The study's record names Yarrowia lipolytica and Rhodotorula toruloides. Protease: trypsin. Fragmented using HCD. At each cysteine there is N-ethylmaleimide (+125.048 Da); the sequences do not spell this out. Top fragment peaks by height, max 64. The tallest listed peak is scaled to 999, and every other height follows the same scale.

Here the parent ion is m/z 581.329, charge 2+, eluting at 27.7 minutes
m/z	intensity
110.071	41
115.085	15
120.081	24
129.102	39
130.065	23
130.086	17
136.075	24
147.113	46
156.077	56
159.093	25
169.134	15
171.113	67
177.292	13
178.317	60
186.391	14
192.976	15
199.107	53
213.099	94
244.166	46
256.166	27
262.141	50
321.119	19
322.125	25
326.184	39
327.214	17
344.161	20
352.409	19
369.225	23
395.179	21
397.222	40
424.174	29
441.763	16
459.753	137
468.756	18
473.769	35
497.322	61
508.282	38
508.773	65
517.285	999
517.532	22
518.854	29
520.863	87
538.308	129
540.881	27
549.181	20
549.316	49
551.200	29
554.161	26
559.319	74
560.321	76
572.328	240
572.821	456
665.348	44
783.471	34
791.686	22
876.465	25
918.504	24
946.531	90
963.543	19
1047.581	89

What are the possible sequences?
PTYFRPRPK
Confidence: 98%

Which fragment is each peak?
147.11 y1; 244.17 y2; 497.32 y4; 327.21 y5^2; 963.54 y7; 199.11 b2; 665.35 b5; 918.50 b7; 459.75 b7^2; 508.28 b8^2; 129.10 y1-18; 130.09 y1-17; 783.47 y6-17; 946.53 y7-17; 473.77 y7-17^2; 1047.58 y8-17; 344.16 b3-18; 171.11 a2; 572.33 p-18^2; 572.82 p-17^2; 120.08 immonium F; 136.08 immonium Y

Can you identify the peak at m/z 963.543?
m/z 963.543 represents y7, namely the last 7 residues (YFRPRPK), charge 1+.

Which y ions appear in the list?
y1, y2, y4, y5 and y7.

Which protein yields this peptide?
DNA-directed RNA polymerase subunit (FGENESH: predicted gene_5.196, A0A0K3CE40, Rhodotorula toruloides), residues 32 to 40; number of other genes with the same peptide: 1.

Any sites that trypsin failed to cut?
There are none.